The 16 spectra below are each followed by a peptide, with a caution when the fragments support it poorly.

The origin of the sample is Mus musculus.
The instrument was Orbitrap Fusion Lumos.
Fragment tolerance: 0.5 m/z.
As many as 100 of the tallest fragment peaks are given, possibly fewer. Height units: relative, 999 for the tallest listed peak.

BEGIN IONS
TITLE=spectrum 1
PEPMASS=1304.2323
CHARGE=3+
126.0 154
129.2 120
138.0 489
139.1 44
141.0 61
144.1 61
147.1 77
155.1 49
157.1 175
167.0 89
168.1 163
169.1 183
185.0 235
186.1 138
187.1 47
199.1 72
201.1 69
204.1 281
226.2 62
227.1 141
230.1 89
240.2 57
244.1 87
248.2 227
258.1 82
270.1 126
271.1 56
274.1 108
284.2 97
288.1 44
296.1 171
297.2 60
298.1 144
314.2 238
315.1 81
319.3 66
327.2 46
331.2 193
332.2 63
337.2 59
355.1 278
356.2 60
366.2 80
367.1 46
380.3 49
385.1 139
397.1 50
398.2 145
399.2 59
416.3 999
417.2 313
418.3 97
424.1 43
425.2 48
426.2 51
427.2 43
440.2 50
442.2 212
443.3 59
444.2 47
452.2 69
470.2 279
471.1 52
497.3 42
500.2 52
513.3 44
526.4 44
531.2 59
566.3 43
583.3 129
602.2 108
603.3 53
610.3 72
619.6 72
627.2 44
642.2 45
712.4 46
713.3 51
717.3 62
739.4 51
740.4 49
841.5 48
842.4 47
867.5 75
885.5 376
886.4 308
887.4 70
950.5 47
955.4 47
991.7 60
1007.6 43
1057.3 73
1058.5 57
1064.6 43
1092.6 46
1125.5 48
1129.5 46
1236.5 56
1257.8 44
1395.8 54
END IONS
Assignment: no confident match
Observed mass: 3909.675 Da

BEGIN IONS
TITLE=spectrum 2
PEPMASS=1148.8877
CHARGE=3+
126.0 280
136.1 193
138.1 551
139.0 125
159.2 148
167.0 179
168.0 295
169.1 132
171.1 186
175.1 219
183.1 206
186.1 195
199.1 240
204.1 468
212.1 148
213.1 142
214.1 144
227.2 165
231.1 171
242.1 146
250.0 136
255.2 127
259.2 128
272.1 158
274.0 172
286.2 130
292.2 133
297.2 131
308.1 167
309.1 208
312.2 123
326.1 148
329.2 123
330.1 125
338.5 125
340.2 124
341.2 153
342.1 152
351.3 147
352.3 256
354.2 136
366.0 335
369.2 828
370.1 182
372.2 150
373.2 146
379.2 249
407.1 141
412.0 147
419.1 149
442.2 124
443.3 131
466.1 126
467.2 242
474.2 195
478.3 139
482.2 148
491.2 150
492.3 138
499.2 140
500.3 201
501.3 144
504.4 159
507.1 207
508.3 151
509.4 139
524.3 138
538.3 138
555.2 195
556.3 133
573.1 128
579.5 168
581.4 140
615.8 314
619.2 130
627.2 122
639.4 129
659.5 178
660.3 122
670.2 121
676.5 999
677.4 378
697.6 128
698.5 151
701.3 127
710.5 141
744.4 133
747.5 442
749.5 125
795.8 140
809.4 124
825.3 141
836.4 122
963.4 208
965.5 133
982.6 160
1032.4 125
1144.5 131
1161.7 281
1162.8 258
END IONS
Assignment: none found
Observed mass: 3443.641 Da

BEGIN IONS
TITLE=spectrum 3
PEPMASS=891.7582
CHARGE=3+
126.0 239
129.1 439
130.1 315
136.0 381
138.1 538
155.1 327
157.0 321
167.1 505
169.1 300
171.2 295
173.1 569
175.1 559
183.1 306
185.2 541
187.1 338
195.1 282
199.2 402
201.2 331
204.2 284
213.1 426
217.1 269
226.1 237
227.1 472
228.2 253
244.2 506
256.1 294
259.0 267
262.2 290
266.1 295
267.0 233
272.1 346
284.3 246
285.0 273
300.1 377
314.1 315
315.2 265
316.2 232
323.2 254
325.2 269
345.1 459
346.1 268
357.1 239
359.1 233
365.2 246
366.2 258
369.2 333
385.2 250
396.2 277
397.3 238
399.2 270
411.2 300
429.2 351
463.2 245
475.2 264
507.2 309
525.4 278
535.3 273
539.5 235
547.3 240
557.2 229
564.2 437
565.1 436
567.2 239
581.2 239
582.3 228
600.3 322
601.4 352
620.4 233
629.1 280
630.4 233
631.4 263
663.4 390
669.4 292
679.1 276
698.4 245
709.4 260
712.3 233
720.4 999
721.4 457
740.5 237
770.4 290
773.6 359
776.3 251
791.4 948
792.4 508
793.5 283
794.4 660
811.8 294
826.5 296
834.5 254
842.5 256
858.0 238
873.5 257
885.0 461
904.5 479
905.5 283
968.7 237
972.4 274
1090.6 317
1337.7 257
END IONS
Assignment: unidentified
Observed mass: 2672.253 Da

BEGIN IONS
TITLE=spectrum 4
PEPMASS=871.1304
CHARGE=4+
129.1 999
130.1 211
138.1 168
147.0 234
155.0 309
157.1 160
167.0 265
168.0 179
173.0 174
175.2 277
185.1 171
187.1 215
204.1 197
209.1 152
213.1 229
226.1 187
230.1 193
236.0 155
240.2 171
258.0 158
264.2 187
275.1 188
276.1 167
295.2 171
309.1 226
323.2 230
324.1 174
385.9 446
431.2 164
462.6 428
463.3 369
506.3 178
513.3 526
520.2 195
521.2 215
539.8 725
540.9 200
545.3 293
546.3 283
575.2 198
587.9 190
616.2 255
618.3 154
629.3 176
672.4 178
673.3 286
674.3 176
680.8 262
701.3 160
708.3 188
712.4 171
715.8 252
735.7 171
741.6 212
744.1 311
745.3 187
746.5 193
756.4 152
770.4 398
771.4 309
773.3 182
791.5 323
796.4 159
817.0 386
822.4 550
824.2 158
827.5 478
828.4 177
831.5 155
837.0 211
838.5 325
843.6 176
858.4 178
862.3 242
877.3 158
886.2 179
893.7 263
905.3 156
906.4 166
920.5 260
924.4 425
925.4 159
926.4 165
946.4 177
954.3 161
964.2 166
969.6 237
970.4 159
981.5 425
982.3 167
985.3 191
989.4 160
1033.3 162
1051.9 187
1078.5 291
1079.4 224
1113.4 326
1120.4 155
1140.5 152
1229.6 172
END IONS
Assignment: no reliable match
Observed mass: 3480.492 Da

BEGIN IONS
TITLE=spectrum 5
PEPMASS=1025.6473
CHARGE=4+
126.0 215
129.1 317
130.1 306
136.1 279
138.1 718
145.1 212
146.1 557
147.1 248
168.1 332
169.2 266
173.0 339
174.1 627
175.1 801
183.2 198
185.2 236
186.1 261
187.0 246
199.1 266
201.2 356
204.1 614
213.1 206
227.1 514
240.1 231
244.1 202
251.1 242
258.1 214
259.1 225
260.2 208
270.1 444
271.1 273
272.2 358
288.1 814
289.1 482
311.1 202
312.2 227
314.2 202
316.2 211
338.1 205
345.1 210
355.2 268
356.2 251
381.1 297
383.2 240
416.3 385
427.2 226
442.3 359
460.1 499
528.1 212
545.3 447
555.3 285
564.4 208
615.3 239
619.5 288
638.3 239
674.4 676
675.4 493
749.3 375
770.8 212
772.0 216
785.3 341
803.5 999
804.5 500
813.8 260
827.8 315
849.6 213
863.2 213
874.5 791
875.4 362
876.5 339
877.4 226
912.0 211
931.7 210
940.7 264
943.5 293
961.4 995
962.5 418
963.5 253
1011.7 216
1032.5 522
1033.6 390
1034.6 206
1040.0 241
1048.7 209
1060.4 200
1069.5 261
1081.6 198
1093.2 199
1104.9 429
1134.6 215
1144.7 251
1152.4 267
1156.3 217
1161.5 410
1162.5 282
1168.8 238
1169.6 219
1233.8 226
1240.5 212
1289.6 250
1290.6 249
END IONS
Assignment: unidentified
Observed mass: 4098.560 Da

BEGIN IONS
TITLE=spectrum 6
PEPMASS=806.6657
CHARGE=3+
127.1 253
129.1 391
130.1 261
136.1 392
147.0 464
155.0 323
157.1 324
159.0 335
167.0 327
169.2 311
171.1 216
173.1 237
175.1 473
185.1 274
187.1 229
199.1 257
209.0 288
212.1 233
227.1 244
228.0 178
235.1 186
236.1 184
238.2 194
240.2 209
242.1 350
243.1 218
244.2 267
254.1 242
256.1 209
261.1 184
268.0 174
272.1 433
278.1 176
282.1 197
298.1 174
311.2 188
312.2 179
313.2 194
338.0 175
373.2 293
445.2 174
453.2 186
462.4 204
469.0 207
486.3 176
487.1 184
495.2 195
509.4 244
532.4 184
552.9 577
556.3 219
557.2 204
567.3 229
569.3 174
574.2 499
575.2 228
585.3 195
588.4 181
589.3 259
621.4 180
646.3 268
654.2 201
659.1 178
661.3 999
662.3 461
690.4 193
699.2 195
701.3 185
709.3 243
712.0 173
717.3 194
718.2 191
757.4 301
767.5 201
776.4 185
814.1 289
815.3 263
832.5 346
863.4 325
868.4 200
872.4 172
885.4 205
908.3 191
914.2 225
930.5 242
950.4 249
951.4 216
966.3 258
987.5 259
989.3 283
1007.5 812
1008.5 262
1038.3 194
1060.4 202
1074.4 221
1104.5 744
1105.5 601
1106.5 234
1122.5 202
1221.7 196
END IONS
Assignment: no reliable match
Observed mass: 2416.975 Da

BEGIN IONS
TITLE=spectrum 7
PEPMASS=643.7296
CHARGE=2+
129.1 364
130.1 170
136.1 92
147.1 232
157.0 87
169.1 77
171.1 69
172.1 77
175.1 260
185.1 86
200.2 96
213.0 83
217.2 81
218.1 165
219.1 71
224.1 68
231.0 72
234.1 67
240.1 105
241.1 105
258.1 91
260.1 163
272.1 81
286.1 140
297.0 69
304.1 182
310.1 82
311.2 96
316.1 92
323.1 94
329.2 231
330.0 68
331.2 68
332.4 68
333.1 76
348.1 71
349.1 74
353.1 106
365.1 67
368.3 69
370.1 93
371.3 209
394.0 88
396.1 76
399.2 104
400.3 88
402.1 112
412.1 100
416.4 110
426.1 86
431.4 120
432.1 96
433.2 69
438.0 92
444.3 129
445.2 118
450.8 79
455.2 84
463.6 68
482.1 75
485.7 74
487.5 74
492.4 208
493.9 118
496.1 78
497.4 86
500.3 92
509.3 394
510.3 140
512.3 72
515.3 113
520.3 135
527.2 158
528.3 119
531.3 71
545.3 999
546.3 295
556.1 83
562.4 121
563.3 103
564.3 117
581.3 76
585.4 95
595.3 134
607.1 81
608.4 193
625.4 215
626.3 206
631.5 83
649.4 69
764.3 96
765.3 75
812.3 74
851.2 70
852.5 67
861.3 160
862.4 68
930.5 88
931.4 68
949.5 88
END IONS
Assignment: unassigned
Observed mass: 1285.445 Da

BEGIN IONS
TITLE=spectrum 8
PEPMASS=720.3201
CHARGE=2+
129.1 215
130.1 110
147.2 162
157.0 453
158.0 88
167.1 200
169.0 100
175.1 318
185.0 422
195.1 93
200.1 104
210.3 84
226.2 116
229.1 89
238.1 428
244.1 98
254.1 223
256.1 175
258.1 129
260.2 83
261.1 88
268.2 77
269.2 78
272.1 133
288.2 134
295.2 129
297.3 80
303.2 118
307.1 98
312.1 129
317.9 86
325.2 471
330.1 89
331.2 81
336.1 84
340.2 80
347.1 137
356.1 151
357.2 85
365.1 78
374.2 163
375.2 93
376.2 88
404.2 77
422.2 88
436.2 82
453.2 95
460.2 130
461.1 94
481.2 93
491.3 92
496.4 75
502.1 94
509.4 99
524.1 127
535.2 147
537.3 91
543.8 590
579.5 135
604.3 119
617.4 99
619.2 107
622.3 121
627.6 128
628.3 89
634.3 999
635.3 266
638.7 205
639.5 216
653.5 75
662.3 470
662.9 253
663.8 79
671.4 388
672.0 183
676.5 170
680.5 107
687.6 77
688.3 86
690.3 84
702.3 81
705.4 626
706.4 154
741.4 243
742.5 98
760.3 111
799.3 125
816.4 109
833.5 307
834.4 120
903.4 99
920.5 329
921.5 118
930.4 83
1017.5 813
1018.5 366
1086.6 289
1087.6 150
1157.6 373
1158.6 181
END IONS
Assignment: SPAS[+79.9663]PSQAPYAQR [strong, 90%]
Share of listed intensity explained: 53% | Observed mass: 1438.626 Da
Fragment annotation: {"157.0": "a2", "167.1": "b2-H2O", "175.1": "y1", "185.0": "b2", "238.1": "b3-H2O", "256.1": "b3", "303.2": "y2", "325.2": "b4-H3PO4", "374.2": "y3", "422.2": "b5-H3PO4", "502.1": "b5-H2O", "537.3": "y4", "543.8": "y10-H3PO4²⁺", "634.3": "y5", "635.3": "y5 isotope", "671.4": "precursor-H3PO4²⁺", "688.3": "y6-NH3", "705.4": "y6", "706.4": "y6 isotope", "816.4": "y7-NH3", "833.5": "y7", "834.4": "y7 isotope", "903.4": "b9", "920.5": "y8", "921.5": "y8 isotope", "1017.5": "y9", "1018.5": "y9 isotope", "1086.6": "y10-H3PO4", "1087.6": "y10-H3PO4 isotope", "1157.6": "y11-H3PO4", "1158.6": "y11-H3PO4 isotope"}

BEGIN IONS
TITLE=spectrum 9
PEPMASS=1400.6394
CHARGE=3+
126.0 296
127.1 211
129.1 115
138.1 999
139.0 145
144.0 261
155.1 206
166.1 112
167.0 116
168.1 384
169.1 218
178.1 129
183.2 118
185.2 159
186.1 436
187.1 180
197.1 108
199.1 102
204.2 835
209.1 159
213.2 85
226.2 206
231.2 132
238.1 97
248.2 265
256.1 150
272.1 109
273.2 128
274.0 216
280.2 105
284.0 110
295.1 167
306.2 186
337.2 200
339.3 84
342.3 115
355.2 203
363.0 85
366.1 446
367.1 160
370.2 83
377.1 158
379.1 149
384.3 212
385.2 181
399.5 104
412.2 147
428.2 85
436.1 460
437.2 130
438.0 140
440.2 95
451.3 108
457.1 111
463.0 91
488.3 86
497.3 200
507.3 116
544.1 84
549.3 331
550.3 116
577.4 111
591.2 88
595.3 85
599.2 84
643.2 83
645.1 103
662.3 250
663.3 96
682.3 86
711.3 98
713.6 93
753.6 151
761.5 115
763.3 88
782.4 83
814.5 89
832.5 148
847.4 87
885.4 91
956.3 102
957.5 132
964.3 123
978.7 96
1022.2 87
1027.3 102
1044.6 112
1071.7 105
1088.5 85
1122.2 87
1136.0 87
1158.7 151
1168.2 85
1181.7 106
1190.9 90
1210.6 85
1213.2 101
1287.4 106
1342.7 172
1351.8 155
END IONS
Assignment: no reliable match
Observed mass: 4198.896 Da

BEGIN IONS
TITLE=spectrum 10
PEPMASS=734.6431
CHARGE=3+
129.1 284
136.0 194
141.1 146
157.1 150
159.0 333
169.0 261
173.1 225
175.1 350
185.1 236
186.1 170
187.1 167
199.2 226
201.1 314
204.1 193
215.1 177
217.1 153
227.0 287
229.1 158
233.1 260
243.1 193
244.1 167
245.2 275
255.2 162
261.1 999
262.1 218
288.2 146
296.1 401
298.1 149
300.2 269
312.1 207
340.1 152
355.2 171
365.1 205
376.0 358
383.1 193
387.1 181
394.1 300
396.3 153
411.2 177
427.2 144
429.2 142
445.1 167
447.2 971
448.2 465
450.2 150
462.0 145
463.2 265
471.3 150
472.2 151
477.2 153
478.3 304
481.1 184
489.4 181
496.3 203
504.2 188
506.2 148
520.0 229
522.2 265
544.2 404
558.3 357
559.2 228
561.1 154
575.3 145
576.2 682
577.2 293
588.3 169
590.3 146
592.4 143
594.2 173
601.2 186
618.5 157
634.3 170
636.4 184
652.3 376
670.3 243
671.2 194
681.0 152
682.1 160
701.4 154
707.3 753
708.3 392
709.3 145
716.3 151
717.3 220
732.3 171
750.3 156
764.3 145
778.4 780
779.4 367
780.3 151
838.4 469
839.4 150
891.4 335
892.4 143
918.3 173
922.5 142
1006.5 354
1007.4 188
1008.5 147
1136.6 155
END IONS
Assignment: S[+79.9663]PESLSSPAMEDLAMEWGGK [moderate, 75%]; else SPES[+79.9663]LSSPAMEDLAMEWGGK [very weak, 15%]; else SPESLSS[+79.9663]PAMEDLAMEWGGK [very weak, 10%]
The fragments leave the site open.
From protein: Microtubule-associated protein 1A (Map1a, Q9QYR6) | Observed mass: 2200.907 Da
Fragment annotation (top candidate): {"129.1": "y1-H2O", "159.0": "W immonium", "204.1": "y2", "261.1": "y3", "296.1": "b3-H3PO4", "383.1": "b4-H3PO4", "394.1": "b3", "429.2": "y4-H2O", "447.2": "y4", "463.2": "b4-H2O", "481.1": "b4", "496.3": "b5-H3PO4", "576.2": "y5", "577.2": "y5 isotope", "594.2": "b5", "670.3": "b7-H3PO4", "707.3": "y6", "708.3": "y6 isotope", "750.3": "b7-H2O", "778.4": "y7", "779.4": "y7 isotope", "838.4": "b9-H3PO4", "839.4": "b9-H3PO4 isotope", "891.4": "y8", "892.4": "y8 isotope", "918.3": "b9-H2O", "922.5": "b17-H3PO4²⁺", "1006.5": "y9", "1007.4": "y9 isotope"}

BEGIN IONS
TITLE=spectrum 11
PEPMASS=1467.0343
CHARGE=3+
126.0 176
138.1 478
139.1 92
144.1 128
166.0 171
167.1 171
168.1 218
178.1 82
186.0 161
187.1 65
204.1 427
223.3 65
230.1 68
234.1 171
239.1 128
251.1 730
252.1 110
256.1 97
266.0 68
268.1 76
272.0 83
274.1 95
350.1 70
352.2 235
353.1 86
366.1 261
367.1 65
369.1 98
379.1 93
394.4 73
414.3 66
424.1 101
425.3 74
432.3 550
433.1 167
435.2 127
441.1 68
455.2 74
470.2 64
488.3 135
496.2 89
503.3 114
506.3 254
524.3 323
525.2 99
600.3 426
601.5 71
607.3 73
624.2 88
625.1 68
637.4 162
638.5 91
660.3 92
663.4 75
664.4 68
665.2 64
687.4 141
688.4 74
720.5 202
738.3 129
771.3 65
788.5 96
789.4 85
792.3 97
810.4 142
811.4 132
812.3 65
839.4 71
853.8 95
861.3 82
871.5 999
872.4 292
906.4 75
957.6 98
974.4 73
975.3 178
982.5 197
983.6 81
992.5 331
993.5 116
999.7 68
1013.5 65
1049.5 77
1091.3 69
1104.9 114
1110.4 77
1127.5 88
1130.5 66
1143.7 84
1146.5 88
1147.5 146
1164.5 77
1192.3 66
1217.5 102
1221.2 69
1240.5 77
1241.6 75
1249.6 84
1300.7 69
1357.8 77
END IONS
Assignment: unidentified
Observed mass: 4398.081 Da

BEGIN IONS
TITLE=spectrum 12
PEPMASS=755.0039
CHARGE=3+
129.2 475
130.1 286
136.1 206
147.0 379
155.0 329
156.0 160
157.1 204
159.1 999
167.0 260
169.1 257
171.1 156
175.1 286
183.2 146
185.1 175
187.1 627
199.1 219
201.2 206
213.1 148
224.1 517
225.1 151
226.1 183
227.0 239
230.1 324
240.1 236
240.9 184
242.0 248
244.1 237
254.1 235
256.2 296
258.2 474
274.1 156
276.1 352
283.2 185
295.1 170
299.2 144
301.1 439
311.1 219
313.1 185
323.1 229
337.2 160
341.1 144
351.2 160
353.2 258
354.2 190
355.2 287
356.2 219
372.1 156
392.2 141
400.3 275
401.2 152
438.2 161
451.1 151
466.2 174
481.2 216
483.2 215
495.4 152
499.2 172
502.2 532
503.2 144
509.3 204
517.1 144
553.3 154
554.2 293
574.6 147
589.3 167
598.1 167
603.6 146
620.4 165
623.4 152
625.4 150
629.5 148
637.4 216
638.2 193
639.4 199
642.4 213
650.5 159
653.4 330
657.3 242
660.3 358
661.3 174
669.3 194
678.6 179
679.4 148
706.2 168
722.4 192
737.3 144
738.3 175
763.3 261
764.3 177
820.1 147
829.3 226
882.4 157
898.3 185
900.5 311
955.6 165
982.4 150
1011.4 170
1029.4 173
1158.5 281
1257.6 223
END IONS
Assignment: SVS[+79.9663]PGVTQAVVEEHCASPEEK [moderate, 65%]; else SVSPGVT[+79.9663]QAVVEEHCASPEEK [very weak, 30%]
The fragments leave the site open.
From protein: Microtubule-associated protein 1B (Map1b, P14873) | Observed mass: 2261.990 Da
Fragment annotation (top candidate): {"129.2": "y1-H2O", "147.0": "y1", "159.1": "a2", "169.1": "b2-H2O", "187.1": "b2", "256.2": "b3-H3PO4", "276.1": "y2", "353.2": "b4-H3PO4", "451.1": "b4", "502.2": "y4", "503.2": "y4 isotope", "509.3": "b6-H3PO4", "553.3": "b11²⁺ or y15³⁺", "589.3": "y5", "629.5": "y11²⁺", "660.3": "y6", "661.3": "y6 isotope", "722.4": "precursor-H3PO4³⁺", "763.3": "y7", "882.4": "y8-H2O", "900.5": "y8", "955.6": "y18²⁺", "1011.4": "y9-H2O", "1029.4": "y9", "1158.5": "y10", "1257.6": "y11"}

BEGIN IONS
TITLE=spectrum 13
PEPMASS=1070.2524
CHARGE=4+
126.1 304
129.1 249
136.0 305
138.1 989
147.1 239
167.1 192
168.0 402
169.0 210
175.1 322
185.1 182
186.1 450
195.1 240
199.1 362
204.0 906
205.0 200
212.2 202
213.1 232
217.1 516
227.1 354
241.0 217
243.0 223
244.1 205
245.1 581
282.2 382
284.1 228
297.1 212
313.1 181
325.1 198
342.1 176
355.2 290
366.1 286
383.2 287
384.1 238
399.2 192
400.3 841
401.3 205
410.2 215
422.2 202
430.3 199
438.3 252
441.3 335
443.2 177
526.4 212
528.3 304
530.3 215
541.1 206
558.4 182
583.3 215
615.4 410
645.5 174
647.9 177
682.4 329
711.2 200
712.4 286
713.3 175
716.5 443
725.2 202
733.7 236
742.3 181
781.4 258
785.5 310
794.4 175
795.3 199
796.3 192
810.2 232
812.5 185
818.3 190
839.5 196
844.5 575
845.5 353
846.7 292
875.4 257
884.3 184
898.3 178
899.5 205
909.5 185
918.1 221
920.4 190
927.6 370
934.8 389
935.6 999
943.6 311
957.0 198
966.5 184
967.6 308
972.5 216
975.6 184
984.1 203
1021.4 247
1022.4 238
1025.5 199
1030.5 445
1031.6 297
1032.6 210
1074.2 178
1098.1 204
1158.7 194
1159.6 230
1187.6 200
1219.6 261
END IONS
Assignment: not identified
Observed mass: 4276.980 Da

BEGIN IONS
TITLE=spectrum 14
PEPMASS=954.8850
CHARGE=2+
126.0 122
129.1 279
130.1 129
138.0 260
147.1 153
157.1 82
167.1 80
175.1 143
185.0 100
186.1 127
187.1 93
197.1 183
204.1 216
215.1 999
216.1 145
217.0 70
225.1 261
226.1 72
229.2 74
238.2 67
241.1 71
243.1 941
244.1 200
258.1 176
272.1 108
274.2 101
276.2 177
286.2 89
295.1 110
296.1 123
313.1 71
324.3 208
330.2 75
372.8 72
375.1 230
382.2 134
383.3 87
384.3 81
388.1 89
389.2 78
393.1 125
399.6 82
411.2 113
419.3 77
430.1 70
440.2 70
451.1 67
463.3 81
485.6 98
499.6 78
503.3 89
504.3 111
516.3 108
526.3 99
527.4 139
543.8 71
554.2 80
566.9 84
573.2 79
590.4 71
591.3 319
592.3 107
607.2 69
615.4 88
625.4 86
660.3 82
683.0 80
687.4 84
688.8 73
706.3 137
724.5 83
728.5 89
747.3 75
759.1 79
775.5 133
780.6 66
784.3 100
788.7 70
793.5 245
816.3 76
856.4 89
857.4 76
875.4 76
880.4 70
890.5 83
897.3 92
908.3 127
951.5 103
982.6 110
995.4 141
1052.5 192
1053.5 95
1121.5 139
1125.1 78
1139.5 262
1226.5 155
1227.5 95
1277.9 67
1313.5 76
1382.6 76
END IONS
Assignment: ELVSS[+79.9663]SSSGSDSDSEVEK [weak, 40%]; else ELVSSS[+79.9663]SSGSDSDSEVEK [very weak, 30%]; else ELVS[+79.9663]SSSSGSDSDSEVEK [very weak, 25%]
The fragments leave the site open.
From protein: Activated RNA polymerase II transcriptional coactivator p15 (Sub1, P11031) | Observed mass: 1907.755 Da
Fragment annotation (top candidate): {"129.1": "y1-H2O", "147.1": "y1", "215.1": "a2", "225.1": "b2-H2O", "243.1": "b2", "276.2": "y2", "375.1": "y3", "411.2": "b4-H2O", "504.3": "y4", "573.2": "y5-H2O", "591.3": "y5", "592.3": "y5 isotope", "706.3": "y6", "784.3": "y15²⁺", "793.5": "y7", "816.3": "b9-H3PO4", "890.5": "y17²⁺ or y8-H2O", "908.3": "y8", "995.4": "y9", "1052.5": "y10", "1053.5": "y10 isotope", "1139.5": "y11", "1226.5": "y12", "1227.5": "y12 isotope", "1313.5": "y13", "1382.6": "y14-H3PO4"}

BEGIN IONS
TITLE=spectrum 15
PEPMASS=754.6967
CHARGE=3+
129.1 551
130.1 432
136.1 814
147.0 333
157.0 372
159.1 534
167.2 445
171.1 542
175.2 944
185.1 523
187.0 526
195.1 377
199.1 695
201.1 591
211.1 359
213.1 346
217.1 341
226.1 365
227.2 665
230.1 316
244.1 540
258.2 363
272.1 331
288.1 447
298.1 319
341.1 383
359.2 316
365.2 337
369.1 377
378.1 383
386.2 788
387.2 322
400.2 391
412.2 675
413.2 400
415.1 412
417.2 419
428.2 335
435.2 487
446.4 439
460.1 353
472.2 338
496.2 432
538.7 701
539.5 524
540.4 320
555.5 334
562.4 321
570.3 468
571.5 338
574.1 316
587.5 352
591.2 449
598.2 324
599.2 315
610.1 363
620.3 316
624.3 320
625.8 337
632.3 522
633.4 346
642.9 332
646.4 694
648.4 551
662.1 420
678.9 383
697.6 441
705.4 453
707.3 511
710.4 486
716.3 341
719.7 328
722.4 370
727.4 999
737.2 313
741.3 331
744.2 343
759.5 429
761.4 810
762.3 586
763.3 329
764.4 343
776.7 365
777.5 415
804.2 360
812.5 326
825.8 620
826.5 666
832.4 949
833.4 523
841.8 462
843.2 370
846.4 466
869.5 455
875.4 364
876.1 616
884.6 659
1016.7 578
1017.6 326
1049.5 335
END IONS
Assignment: not identified
Observed mass: 2261.068 Da

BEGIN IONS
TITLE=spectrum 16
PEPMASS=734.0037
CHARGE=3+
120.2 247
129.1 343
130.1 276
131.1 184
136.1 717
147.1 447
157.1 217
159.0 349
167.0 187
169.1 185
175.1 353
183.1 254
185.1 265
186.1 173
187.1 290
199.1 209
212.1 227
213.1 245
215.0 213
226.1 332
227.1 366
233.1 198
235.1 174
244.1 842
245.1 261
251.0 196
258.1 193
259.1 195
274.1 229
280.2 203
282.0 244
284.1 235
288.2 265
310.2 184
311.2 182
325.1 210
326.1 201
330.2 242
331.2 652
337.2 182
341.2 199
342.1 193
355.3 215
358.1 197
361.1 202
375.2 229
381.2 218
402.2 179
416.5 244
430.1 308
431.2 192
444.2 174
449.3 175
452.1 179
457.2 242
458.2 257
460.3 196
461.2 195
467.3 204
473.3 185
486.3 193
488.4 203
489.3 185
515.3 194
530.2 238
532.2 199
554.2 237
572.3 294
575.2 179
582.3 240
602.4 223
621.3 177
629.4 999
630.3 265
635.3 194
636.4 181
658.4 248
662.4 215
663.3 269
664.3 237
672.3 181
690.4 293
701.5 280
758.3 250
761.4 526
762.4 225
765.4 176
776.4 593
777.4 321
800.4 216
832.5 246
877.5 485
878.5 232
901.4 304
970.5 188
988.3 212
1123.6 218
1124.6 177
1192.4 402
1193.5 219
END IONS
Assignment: IPGS[+79.9663]PSAAASSADMTFGGLASPK [strong, 95%]
Share of listed intensity explained: 41% | From protein: E3 ubiquitin-protein ligase MYCBP2 (Mycbp2, Q7TPH6) | Observed mass: 2198.989 Da
Fragment annotation: {"120.2": "F immonium", "129.1": "y1-H2O", "147.1": "y1", "183.1": "a2", "226.1": "y2-H2O", "227.1": "y2-NH3", "244.1": "y2", "331.2": "y3", "337.2": "b4-H3PO4", "402.2": "y4", "515.3": "y5", "532.2": "b5", "572.3": "y6", "629.4": "y7", "630.3": "y7 isotope", "662.4": "b14²⁺", "672.3": "b7-H2O", "690.4": "b7", "701.5": "precursor-H3PO4³⁺", "761.4": "b8", "762.4": "b8 isotope", "776.4": "y8", "777.4": "y8 isotope", "832.5": "b9", "877.5": "y9", "878.5": "y9 isotope", "901.4": "b10-H2O", "1123.6": "y11", "1124.6": "y11 isotope", "1192.4": "b13", "1193.5": "b13 isotope"}